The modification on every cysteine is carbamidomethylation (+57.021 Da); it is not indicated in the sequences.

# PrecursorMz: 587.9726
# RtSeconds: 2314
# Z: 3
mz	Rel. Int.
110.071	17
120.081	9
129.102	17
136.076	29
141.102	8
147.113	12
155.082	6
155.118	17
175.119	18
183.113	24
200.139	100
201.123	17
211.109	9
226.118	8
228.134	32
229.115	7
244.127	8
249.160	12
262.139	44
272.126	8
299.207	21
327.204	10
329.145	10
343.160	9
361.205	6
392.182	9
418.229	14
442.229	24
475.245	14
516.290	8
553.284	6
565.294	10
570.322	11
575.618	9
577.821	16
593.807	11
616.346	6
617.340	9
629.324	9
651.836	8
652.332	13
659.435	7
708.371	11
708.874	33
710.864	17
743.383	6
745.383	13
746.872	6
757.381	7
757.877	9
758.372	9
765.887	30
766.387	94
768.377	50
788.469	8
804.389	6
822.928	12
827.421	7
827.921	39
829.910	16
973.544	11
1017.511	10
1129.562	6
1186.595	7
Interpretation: LYDLAGPSSIESEPRK (highly likely)
Mods: none; Matched intensity: 15%; Protein: Brefeldin A-inhibited guanine nucleotide-exchange protein 3 (Arfgef3, Q3UGY8); Residues: 376-391; Measured neutral mass: 1760.896 Da
Matched peaks: 129.10 (y1-H2O+), 136.08 (immonium Y), 147.11 (y1+), 249.16 (a2+), 392.18 (b3+), 565.29 (y10++), 593.81 (y11++), 616.35 (y5+), 629.32 (y12++), 743.38 (y14++), 745.38 (y6+), 1017.51 (b10+), 1129.56 (y10+), 1186.60 (y11+)

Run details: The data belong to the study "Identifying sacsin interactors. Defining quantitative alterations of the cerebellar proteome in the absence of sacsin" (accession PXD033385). The study covers Homo sapiens and Mus musculus. Experimental condition: strain: C57BL/6; material: cerebellum; genotype: wild type; extract: whole tissue lysate (8 M urea); method: Orbitrap Exploris 480. Protease for the digest: trypsin. Peptide fragmentation: HCD.